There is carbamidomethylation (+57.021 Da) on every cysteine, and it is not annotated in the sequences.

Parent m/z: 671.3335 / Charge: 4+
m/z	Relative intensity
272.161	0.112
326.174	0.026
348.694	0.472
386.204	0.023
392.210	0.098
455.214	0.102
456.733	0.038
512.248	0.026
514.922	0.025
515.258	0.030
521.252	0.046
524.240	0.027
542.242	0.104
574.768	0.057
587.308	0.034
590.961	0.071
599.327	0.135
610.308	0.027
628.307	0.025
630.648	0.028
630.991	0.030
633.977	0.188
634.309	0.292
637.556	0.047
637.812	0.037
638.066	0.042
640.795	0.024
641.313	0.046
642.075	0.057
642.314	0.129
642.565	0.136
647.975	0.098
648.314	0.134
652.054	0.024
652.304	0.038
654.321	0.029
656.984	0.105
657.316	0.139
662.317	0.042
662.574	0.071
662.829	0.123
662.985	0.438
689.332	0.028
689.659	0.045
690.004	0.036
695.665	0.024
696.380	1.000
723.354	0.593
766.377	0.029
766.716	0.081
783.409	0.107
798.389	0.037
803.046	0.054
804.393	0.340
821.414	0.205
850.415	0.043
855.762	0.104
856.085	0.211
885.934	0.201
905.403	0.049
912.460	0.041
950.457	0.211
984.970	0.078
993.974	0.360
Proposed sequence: SRETAGSTN(deam)SRPSIPVEESPGRNPGV [probable, 95%]
Modified residues: deamidation on N9
Chemical formula: C109H180N36O43
Theoretical neutral mass: 2681.3005 Da
Precursor error: +1.6 ppm
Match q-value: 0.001
From protein: Metal transporter CNNM3 (Cnnm3, Q32NY4)
Species: Mus musculus
Observed mass: 2681.305 Da
Fragment ions:
- 272.161: y3
- 386.204: y4
- 599.327: y6
- 696.380: y7
- 348.694: y7++
- 783.409: y8
- 392.210: y8++
- 912.460: y9
- 456.733: y9++
- 521.252: y10++
- 905.403: b9
- 574.768: b11++
- 723.354: b14++
- 514.922: b15+++
- 821.414: b16++
- 885.934: b17++
- 590.961: b17+++
- 950.457: b18++
- 633.977: b18+++
- 993.974: b19++
- 662.985: b19+++
- 766.377: b22+++
- 804.393: b23+++
- 512.248: y10-H2O++
- 610.308: y12-H2O++
- 984.970: b19-H2O++
- 326.174: int(PVE)
- 455.214: int(PVEE)
- 515.258: b15+++ 13C
- 634.309: b18+++ 13C

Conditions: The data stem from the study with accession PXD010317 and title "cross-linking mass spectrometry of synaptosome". This one is from Mus musculus. Synaptosomes/microsomes isolated by sucrose-gradient centrifugation, cross-linked with 1 mM DSSO, reduced, alkylated, Lys-C/trypsin digested, SCX fractionated; C18 reversed-phase LC on Orbitrap with CID-MS2-MS3-ETD-MS2 acquisition. Experimental condition: run type: fraction series; strain: C57BL/6; material: cerebellum; extract: synaptosome fraction; treatment: DSSO cross-linking; fraction: SCX fraction 18. The peptides come from proteins digested with trypsin. Peptides were fragmented with CID and the spectra were recorded on LTQ Orbitrap Elite.